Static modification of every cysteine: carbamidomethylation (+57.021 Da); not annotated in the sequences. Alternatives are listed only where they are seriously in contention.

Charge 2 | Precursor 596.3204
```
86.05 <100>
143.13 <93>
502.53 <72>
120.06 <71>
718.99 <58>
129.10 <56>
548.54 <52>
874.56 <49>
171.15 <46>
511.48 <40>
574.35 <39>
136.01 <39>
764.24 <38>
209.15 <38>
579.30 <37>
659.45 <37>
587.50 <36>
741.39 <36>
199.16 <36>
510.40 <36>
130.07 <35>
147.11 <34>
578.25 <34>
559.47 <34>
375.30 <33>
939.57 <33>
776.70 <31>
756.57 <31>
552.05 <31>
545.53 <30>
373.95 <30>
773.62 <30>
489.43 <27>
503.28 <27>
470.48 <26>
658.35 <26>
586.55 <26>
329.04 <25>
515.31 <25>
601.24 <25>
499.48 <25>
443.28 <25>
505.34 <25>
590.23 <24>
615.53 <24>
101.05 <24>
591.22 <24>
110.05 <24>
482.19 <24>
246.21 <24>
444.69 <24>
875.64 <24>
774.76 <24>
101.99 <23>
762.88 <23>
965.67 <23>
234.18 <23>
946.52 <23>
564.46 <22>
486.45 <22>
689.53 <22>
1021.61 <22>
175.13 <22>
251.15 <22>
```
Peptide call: AVM[Oxidation]TN[Deamidated]GLLEVK [moderate]
Precursor neutral mass: 1190.626 Da
Annotated peaks: [(86.05, "imm(L/I)"), (129.10, "y1-18"), (143.13, "a2"), (147.11, "y1"), (171.15, "b2"), (246.21, "y2"), (375.30, "y3"), (511.48, "y9^2"), (587.50, "precursor-18^2"), (601.24, "y5"), (658.35, "y6"), (773.62, "y7"), (874.56, "y8"), (875.64, "y8 13C"), (946.52, "b9"), (1021.61, "y9")]

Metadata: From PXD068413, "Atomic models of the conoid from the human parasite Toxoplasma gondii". The sample is from Toxoplasma gondii. The enzyme used for digestion was trypsin. Measurements were performed with Orbitrap Eclipse as the instrument. Expect fragment mass errors of up to 0.5 m/z.